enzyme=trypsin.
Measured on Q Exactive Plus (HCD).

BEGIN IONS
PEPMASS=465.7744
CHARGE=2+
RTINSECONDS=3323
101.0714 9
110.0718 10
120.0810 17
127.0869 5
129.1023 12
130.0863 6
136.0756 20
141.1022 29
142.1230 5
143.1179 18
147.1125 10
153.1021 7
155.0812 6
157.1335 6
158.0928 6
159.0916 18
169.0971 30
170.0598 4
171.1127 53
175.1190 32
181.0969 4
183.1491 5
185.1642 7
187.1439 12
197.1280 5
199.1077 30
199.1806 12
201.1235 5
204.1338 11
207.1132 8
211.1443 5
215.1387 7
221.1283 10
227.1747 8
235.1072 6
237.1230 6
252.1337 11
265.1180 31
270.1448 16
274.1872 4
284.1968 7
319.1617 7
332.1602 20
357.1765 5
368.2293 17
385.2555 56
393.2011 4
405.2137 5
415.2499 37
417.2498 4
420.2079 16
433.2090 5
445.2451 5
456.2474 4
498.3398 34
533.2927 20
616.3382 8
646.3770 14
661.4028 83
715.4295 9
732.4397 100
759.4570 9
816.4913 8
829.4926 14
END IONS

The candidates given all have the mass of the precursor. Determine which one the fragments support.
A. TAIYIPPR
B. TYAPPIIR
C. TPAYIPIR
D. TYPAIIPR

Option C: TPAYIPIR.

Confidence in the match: secure, 99%
Interpreted peaks: Imm-Y = 136.0756; PA-28 internal = 141.1022; y1-17 = 158.0928; PA internal = 169.0971; a2 = 171.1127; y1 = 175.1190; b2-18 = 181.0969; IP-28 internal = 183.1491; b2 = 199.1077; AY-28 internal = 207.1132; IP internal = 211.1443; AY internal = 235.1072; b3-18 = 252.1337; b3 = 270.1448; PAY internal = 332.1602; y3-17 = 368.2293; y3 = 385.2555; a4 = 405.2137; y7^2 = 415.2499; b4 = 433.2090; PAYI internal = 445.2451; y4 = 498.3398; y5 = 661.4028; y6 = 732.4397; y7 = 829.4926